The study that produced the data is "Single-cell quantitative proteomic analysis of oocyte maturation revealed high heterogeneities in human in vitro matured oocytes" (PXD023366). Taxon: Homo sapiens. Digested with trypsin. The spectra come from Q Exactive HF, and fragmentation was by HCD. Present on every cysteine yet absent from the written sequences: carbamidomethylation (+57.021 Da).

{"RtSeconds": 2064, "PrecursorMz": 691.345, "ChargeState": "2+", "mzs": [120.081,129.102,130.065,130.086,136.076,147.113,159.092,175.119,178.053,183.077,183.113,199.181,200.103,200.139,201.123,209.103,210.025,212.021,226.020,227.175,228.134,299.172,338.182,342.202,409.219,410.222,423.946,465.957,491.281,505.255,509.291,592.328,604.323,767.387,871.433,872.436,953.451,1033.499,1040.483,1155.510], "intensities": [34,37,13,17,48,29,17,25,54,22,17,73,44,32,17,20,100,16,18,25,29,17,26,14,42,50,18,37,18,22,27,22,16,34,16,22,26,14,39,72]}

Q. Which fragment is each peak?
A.
175.12  y1 +R
505.26  y4 +CVA
604.32  y5 +V
767.39  y6 +Y
953.45  y8 +GE
1040.48  y9 +S
1155.51  y10 +D
227.18  b2 +LL
342.20  b3 +D
199.18  a2
136.08  immonium Y

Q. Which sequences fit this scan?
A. LLDSGEYVCVAR - 0.99

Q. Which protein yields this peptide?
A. Immunoglobulin superfamily member 10 (IGSF10, Q6WRI0), residues 2205 to 2216.

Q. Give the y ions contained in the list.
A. y1, y4, y5, y6, y8, y9 and y10.

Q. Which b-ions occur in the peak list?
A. b2 and b3.